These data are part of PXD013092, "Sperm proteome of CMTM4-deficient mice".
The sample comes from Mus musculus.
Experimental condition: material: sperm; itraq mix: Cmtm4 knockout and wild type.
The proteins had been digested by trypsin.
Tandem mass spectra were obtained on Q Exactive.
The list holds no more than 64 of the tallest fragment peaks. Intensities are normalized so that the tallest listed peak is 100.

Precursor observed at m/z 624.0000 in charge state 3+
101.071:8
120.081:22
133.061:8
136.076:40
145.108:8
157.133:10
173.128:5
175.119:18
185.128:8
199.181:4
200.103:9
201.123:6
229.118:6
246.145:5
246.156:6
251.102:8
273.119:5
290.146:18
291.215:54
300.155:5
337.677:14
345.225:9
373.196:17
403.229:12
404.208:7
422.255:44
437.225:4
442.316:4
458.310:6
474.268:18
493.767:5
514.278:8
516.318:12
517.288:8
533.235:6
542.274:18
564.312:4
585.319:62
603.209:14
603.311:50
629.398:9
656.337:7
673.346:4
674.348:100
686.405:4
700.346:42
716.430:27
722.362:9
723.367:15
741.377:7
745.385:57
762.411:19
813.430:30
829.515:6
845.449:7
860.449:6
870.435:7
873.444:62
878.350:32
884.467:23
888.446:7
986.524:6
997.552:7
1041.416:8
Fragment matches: 291.215 (y1 +K(+144.10)) | 422.255 (y2 +M) | 585.319 (y3 +Y) | 700.346 (y4 +D) | 813.430 (y5 +L) | 884.467 (y6 +A) | 997.552 (y7 +L) | 246.156 (b1 +(+144.10)-T) | 345.225 (b2 +V) | 474.268 (b3 +E) | 603.311 (b4 +E) | 674.348 (b5 +A) | 745.385 (b6 +A) | 873.444 (b7 +Q) | 986.524 (b8 +L) | 656.337 (b5-H2O) | 845.449 (a7) | 157.133 (LA-CO internal) | 185.128 (LA internal) | 200.103 (AQ internal) | 201.123 (VE-CO internal) | 229.118 (VE internal) | 300.155 (ALD internal) | 101.071 (imm Q) | 136.076 (imm Y) | 145.108 (tag ion)
Likeliest peptide: (+144.10)-TVEEAAQLALDYMK(+144.10), 99%
Elemental formula: C77[13C]6H136N18[15N]2O26S
Bond coverage: 13 of 13
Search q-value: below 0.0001
Protein: Isoaspartyl peptidase/L-asparaginase (Asrgl1, Q8C0M9)
Order not shown by the fragments: none